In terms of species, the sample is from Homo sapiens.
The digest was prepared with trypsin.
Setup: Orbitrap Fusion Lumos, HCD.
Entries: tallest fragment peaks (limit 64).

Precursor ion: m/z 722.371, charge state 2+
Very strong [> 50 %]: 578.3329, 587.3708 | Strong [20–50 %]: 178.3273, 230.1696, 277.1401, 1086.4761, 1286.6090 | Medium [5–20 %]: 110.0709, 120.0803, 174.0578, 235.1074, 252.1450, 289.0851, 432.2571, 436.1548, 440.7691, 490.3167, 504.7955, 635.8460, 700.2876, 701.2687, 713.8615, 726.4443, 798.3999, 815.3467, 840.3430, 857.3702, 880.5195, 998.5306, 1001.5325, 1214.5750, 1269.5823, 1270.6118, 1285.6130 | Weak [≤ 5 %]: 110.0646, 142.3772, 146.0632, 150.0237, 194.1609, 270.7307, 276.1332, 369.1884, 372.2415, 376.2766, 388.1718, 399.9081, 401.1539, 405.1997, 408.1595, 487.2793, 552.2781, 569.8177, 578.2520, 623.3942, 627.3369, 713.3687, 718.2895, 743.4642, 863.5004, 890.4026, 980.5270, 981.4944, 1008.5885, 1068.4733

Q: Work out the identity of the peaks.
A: 376.2766 = y1; 490.3167 = y3; 587.3708 = y4; 743.4642 = y5; 372.2415 = y5^2+; 880.5195 = y6; 440.7691 = y6^2+; 1008.5885 = y7; 504.7955 = y7^2+; 578.3329 = y8^2+; 635.8460 = y9^2+; 174.0578 = b1; 289.0851 = b2; 436.1548 = b3; 701.2687 = b5; 857.3702 = b6; 1068.4733 = b9; 726.4443 = y5-17; 863.5004 = y6-17; 432.2571 = y6-17^2+; 569.8177 = y8-17^2+; 627.3369 = y9-17^2+; 840.3430 = b6-17; 146.0632 = a1; 408.1595 = a3; 713.3687 = precursor-18^2+; 713.8615 = precursor-17^2+; 276.1332 = int(FQ); 110.0709 = immonium H; 120.0803 = immonium F; 230.1696 = cleaved tag

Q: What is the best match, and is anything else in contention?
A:
1) (ac)-MDFQHRPGGK(tmt) | very high